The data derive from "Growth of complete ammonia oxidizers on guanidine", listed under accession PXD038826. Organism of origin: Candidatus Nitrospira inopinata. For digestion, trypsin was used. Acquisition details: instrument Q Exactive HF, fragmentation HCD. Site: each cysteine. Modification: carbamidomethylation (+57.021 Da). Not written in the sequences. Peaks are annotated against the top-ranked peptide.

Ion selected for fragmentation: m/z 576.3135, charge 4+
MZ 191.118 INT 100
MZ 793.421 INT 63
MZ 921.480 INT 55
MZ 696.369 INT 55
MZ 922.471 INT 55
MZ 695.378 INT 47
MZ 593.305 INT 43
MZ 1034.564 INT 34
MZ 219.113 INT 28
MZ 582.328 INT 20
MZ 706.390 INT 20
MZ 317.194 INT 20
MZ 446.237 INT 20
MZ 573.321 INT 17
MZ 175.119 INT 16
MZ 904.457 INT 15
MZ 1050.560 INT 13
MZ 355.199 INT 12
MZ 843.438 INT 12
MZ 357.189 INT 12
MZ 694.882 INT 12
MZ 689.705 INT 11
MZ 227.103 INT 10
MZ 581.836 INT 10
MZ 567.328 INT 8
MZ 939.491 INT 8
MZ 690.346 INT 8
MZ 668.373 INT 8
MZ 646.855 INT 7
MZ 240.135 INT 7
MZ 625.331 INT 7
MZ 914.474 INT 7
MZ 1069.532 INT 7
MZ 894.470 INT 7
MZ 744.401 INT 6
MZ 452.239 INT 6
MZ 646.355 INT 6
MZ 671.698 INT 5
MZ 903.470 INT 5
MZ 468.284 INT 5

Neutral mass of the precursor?
2301.225 Da, where the mass equals 4 times (m/z − 1.00728).

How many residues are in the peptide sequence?
Peptide length = 20 residues.

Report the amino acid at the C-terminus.
R, that is, arginine.

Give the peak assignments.
175.119 [y1] | 191.118 [a2] | 219.113 [b2] | 227.103 [int EP] | 317.194 [y3] | 355.199 [int PEK] | 357.189 [int AER] | 446.237 [y4] | 452.239 [y8-H2O²⁺] | 468.284 [int PEKL] | 573.321 [y10-NH3²⁺] | 581.836 [y10²⁺] | 593.305 [y5] | 646.355 [y11²⁺] | 646.855 [y11²⁺ isotope] | 671.698 [y17³⁺] | 694.882 [y12²⁺] | 695.378 [y18³⁺] | 706.390 [y6] | 744.401 [y19³⁺] | 793.421 [y7] | 903.470 [y8-H2O] | 904.457 [y8-NH3] | 914.474 [b8] | 921.480 [y8] | 1034.564 [y9]

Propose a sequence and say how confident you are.
AFAERPIEPEKLQSLFEAAR
P(correct): 99%

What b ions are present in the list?
b2 and b8.